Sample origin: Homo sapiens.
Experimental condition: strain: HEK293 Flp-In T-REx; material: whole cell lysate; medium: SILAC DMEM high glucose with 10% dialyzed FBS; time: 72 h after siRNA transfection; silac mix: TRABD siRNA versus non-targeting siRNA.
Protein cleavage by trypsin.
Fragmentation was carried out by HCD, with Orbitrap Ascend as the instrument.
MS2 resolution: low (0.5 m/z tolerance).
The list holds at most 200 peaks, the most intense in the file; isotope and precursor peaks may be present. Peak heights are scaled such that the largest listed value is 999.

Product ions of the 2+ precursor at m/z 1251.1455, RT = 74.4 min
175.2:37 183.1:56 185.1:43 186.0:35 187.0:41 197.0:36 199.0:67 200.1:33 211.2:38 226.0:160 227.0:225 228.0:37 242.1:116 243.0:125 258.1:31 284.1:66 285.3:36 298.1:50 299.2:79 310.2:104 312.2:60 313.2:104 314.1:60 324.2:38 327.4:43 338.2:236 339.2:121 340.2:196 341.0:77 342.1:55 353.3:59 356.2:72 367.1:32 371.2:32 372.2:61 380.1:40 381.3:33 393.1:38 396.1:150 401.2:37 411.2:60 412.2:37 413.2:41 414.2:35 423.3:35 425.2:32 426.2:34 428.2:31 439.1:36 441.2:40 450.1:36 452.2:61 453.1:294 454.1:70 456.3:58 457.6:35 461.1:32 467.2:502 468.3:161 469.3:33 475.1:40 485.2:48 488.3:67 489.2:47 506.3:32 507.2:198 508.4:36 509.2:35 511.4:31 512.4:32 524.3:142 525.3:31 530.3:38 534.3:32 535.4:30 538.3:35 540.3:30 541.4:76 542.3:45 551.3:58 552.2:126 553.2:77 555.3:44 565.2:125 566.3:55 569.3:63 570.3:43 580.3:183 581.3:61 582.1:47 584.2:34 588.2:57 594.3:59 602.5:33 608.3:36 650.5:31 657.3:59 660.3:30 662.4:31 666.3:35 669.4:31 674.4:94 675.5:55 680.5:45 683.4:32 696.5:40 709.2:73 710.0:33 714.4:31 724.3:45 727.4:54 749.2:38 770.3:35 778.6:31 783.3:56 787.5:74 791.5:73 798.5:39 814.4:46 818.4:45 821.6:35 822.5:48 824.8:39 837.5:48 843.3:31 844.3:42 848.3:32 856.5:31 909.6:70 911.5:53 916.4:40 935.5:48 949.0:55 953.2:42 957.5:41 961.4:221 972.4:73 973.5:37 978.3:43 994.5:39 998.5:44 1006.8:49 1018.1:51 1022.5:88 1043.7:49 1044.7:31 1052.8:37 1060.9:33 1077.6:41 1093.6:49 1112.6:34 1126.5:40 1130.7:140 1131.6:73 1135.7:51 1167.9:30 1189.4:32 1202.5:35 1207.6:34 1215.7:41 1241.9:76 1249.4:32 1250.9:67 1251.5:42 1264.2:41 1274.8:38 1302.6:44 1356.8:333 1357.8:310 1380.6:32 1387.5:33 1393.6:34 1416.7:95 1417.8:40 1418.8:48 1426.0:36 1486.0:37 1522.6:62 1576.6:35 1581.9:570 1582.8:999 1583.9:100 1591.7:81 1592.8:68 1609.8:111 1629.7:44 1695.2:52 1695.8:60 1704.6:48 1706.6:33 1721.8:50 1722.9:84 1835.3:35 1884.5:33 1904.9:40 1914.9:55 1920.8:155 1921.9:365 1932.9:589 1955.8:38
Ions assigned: y4 594.3, y5 +D 709.2, y6 +L 822.5, y7 +L 935.5, y8 +S 1022.5, y9 +L 1135.7, y11 +EE 1393.6, y13 +SE 1609.8, y14 +L 1722.9, y16 +PI 1932.9, b3 +QGL 299.2, b4 +N 413.2, b6 +GV 569.3, b7 +P 666.3, y13-18 1591.7, b4-17 396.1, b5-18 452.2, b5-17 453.1, b6-18 551.3, b6-17 552.2, b10-18 961.4, a6 541.4, b5-17+i 454.1
Best match: QGLNGVPILSEEELSLLDEFYK(+8) - 0.98
Calculated monoisotopic mass: 2500.2828 Da
Mass error: -2.6 ppm
Intensity explained: 17%
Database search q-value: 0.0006
Organism: Homo sapiens
Residues whose order the peaks leave open: Q1-L3, G5-V6, S10-E11, E19-K22